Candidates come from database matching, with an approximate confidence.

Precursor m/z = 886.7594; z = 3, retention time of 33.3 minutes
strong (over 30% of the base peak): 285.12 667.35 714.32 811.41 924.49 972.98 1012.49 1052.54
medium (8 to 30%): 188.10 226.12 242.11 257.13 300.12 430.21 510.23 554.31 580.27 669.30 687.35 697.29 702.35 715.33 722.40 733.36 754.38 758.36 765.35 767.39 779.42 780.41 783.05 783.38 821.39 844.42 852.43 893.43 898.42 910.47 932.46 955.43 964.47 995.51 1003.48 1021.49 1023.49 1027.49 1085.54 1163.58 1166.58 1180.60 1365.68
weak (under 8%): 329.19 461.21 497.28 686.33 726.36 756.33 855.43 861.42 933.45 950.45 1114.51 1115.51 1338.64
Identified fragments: 226.12 [int PGA], 242.11 [int PGS], 257.13 [int QQ], 285.12 [int P[Oxidation]GN], 329.19 [y(3)], 497.28 [y(5)], 510.23 [int P[Oxidation]GNPGA], 554.31 [y(6)], 667.35 [y(7)], 686.33 [a(8)], 697.29 [b(8)-NH3], 714.32 [b(8)], 754.38 [y(8)], 767.39 [y(17)(2+)], 811.41 [y(9)], 852.43 [y(19)(2+)], 924.49 [y(10)], 955.43 [b(11)], 964.47 [y(22)-NH3(2+)], 972.98 [y(22)(2+)], 1052.54 [y(12)], 1085.54 [y(25)(2+)], 1163.58 [y(13)-NH3], 1180.60 [y(13)], 1365.68 [y(15)]
Candidate sequences:
- GFP[Oxidation]GNPGAPGSP[Oxidation]GPAGQQGAIGSP[Oxidation]GPAGPR, 30%
- GFPGNP[Oxidation]GAPGSP[Oxidation]GPAGQQGAIGSP[Oxidation]GPAGPR, 5%
The doubt is over which residue is modified.

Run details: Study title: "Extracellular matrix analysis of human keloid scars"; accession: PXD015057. Sample organism: Homo sapiens. Cleavage enzyme: trypsin. Acquired on Q Exactive.